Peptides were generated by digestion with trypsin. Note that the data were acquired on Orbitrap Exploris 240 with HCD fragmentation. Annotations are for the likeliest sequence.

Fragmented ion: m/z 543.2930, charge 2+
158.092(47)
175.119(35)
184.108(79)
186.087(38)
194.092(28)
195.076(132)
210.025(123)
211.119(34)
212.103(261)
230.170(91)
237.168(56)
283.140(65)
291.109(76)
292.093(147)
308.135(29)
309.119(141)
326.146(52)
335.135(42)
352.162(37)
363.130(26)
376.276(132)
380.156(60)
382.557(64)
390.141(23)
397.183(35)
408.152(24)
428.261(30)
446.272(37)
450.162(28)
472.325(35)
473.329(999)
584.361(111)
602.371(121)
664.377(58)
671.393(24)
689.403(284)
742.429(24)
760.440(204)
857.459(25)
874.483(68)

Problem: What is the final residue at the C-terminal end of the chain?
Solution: K, lysine.

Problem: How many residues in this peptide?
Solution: The peptide has 8 residues.

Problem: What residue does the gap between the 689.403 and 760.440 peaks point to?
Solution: For a gap of 71.037, the match is alanine (A), with residue mass 71.037.

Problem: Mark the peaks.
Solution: internal NA-CO = 158.092, a2 = 184.108, internal NA = 186.087, b2-H2O = 194.092, b2-NH3 = 195.076, b2 = 212.103, tag ion = 230.170, internal PNA = 283.140, b3-H2O = 308.135, b3-NH3 = 309.119, b3 = 326.146, y1 = 376.276, b4-NH3 = 380.156, b4 = 397.183, y2 = 473.329, y3-H2O = 584.361, y3 = 602.371, y4-H2O = 671.393, y4 = 689.403, y5-H2O = 742.429, y5 = 760.440, y6-NH3 = 857.459, y6 = 874.483

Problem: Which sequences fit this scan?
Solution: NPNASEPK(tmt), 0.99

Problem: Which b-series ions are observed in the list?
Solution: b2, b3 and b4.

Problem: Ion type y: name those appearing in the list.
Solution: y1, y2, y3, y4, y5 and y6.

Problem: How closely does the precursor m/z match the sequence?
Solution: Error in ppm: -0.1 (calculated m/z 543.2931).